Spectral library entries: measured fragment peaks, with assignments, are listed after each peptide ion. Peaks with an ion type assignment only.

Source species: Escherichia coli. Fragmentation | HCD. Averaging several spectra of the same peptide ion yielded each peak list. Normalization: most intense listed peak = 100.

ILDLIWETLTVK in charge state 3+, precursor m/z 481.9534
(102.056 18) (E immonium)
(129.103 16) (y1-H2O)
(130.087 12) (y1-NH3)
(147.113 27) (y1)
(159.092 100) (W immonium)
(173.129 10) (int. TV-CO)
(183.113 7) (int. TV-H2O)
(199.182 31) (a2)
(201.124 30) (int. TV)
(227.177 24) (b2)
(229.156 19) (y2-NH3)
(246.182 17) (y2)
(316.131 6) (int. WE)
(347.230 24) (y3)
(427.293 23) (a4)
(430.233 13) (y7-NH3 2+)
(455.288 30) (b4)
(460.314 9) (y4)
(561.362 35) (y5)
(672.395 15) (y6-H2O)
(690.405 34) (y6)
(858.476 9) (y7-H2O)
(876.485 17) (y7)
Confidence: 99%